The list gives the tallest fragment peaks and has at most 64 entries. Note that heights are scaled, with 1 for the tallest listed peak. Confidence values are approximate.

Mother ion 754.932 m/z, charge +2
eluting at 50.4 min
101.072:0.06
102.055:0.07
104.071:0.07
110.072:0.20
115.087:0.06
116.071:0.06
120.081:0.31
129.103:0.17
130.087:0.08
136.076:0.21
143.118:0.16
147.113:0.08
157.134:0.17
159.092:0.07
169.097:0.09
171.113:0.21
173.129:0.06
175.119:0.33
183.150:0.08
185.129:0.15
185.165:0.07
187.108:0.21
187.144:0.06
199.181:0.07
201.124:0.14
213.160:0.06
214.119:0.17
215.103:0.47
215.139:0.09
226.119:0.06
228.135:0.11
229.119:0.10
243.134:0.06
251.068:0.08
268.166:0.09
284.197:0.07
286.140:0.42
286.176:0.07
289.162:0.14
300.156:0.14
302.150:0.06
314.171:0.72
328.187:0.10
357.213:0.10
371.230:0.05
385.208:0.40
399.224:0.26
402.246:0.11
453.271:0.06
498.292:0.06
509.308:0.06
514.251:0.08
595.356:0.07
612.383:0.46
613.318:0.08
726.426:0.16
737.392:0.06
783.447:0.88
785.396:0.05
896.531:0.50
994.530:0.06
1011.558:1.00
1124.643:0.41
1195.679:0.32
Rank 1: VDVAIDLGNPLLNR
Chance of being right: 99%
Modified residues: none | Molecular formula: C66H113N19O21 | Bond coverage: 12 of 13 | Neutral mass: 1507.849 Da
Ions assigned: 143.118 (internal VA-28) | 157.134 (internal AI-28) | 171.113 (internal VA) | 175.119 (y1) | 185.129 (internal AI) | 187.108 (a2) | 201.124 (internal ID-28) | 215.103 (b2) | 228.135 (internal LN) | 229.119 (internal ID) | 284.197 (internal VAI) | 286.140 (internal DVA) | 286.176 (a3) | 289.162 (y2) | 300.156 (internal AID) | 314.171 (b3) | 357.213 (a4) | 385.208 (b4) | 399.224 (internal DVAI) | 402.246 (y3) | 498.292 (b5) | 595.356 (y5-17) | 612.383 (y5) | 613.318 (b6) | 726.426 (y6) | 783.447 (y7) | 896.531 (y8) | 994.530 (b10) | 1011.558 (y9) | 1124.643 (y10) | 1195.679 (y11)

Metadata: Sample details: material: painting ground layer (canvas). Proteins were subjected to digestion with trypsin. Peptides were fragmented with HCD and the spectra were recorded on Q Exactive HF.